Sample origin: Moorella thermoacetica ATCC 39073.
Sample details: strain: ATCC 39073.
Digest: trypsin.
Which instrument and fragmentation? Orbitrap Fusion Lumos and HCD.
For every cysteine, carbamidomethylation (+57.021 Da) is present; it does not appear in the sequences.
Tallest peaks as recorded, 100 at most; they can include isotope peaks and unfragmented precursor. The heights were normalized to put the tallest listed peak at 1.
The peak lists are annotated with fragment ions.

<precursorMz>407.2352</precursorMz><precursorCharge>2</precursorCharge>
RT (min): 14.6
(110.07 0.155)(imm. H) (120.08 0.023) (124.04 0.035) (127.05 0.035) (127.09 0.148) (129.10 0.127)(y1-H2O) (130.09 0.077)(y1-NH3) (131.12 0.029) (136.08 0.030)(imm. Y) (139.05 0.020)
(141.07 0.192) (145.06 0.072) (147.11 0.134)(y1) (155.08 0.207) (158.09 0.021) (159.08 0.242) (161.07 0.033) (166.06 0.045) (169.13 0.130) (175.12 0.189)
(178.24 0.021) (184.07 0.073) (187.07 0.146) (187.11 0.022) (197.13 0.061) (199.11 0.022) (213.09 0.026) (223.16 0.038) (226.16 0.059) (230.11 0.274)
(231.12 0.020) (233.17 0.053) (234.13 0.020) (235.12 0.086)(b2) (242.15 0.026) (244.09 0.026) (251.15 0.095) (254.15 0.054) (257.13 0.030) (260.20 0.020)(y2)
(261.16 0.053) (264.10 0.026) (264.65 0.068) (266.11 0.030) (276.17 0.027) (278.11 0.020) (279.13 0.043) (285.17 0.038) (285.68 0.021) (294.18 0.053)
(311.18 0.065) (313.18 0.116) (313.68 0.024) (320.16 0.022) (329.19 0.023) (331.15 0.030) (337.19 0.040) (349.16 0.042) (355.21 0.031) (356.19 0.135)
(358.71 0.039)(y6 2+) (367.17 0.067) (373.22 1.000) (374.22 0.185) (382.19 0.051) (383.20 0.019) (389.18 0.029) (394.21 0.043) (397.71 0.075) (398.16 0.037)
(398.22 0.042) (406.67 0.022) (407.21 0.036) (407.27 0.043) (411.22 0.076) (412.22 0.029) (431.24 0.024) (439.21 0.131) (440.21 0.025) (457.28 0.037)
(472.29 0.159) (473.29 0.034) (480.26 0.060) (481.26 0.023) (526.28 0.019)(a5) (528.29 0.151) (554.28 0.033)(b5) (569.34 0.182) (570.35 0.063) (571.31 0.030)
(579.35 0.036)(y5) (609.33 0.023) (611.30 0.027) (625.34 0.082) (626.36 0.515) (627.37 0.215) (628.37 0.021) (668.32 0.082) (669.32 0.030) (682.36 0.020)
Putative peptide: PHYGVIK - very low, 35%